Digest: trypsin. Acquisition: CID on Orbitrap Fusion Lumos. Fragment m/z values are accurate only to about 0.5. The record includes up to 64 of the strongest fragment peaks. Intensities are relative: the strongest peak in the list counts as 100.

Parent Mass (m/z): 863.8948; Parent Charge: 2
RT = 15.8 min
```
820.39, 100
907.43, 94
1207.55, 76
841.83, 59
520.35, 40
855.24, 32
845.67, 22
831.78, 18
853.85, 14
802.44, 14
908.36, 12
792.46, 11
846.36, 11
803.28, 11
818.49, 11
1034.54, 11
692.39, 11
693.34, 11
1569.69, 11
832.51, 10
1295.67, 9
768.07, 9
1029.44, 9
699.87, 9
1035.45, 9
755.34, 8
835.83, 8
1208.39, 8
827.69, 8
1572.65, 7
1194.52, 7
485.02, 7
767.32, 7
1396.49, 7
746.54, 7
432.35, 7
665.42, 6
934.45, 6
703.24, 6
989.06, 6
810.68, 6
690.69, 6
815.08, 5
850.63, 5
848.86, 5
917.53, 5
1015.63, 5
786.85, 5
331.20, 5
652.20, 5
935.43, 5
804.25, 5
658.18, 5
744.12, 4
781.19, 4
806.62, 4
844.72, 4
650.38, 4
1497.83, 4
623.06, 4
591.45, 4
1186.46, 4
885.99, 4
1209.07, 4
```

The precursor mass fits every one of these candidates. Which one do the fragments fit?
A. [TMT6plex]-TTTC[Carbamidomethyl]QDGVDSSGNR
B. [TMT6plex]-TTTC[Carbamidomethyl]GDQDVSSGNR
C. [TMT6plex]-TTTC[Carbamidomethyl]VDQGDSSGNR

The answer is C.

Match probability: 0.99
Marked peaks: 520.35: y5; 692.39: y7 +GD; 820.39: y8 +Q; 1034.54: y10 +VD; 1194.52: y11 +C[Carbamidomethyl]; 1295.67: y12 +T; 1396.49: y13 +T; 331.20: b1 +[TMT6plex]-T; 432.35: b2 +T; 792.46: b5 +TC[Carbamidomethyl]V; 907.43: b6 +D; 1207.55: b9 +QGD; 802.44: y8-H2O; 917.53: y9-H2O; 665.42: a4; 855.24: precursor-H2O²⁺; 908.36: b6 13C; 1208.39: b9 13C